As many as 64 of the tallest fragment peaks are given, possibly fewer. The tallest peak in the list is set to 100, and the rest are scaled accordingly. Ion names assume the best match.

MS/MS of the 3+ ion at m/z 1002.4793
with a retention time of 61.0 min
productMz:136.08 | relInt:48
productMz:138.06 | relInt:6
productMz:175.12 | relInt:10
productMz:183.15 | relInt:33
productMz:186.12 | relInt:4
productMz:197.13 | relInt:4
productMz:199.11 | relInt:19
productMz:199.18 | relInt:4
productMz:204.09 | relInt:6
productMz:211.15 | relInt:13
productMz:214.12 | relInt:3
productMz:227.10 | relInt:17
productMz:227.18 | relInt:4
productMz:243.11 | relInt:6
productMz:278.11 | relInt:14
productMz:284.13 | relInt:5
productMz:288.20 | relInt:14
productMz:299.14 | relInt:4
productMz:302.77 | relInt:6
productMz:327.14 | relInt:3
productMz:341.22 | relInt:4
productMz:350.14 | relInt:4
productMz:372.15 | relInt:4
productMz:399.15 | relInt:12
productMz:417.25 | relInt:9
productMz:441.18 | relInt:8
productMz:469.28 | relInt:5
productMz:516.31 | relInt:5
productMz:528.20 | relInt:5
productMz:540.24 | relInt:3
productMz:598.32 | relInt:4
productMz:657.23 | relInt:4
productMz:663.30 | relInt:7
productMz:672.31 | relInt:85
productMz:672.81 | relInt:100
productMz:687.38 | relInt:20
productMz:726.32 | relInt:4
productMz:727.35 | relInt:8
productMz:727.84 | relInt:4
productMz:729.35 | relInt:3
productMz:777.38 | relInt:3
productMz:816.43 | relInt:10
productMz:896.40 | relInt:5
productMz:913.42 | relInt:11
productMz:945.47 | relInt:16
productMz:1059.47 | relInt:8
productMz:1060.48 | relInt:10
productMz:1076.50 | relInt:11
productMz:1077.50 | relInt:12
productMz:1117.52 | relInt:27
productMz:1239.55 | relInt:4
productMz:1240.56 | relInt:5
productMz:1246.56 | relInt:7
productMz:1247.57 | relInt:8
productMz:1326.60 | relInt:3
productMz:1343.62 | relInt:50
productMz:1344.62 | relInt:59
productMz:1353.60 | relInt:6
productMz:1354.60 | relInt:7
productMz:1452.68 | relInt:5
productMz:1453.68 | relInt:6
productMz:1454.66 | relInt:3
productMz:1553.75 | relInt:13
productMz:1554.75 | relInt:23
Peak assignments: 672.81 [y12++ M+1], 672.31 [y12++], 1344.62 [y12 M+1], 1343.62 [y12], 136.08 [imm. Y], 183.15 [int. PI-CO], 1117.52 [y10], 1554.75 [y14 M+1], 687.38 [y6], 199.11 [int. PE-CO], 227.10 [int. PE], 945.47 [y8], 288.20 [y2], 278.11 [int. YN], 1553.75 [y14], 211.15 [int. PI], 1077.50 [b9 M+1], 399.15 [int. PEGD], 913.42 [b8], 1076.50 [b9], 816.43 [y7], 175.12 [y1], 417.25 [y3], 441.18 [int. YYN], 1059.47 [b9-NH3], 663.30 [y12-H2O++], 1354.60 [b11 M+1], 1246.56 [y11], 243.11 [int. NQ], 1353.60 [b11], 1453.68 [b12 M+1], 896.40 [b8-NH3], 516.31 [y4], 1240.56 [b10 M+1], 469.28 [b4], 1452.68 [b12], 528.20 [int. PEGDE], 284.13 [int. PEG], 199.18 [a2], 1239.55 [b10], 598.32 [b5], 186.12 [int. NV-CO], 299.14 [int. YY-CO], 197.13 [int. VP], 350.14 [int. GEY], 341.22 [b3], 657.23 [int. PEGDEE], 227.18 [b2], 372.15 [int. NQE], 777.38 [y14++], 1326.60 [y12-NH3], 327.14 [int. YY], 214.12 [int. NV]
Call: LLNQEEGEYYNVPIPEGDEEGNVELR
ID confidence: firm, 99%
Modified residues: none
Chemical formula: C130H197N33O49
Share of listed intensity explained: 93%
Bonds covered: 19 of 25
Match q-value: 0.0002
Organism: Rattus norvegicus
Observed mass: 3004.416 Da
Order not fixed by the main ion series: E6-E8, P13-I14, G17-D18, G21-N22

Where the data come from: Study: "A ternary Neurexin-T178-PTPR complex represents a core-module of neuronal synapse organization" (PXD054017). Species listed for the study: Mus musculus and Rattus norvegicus. Protease: trypsin. Fragmentation mode: HCD.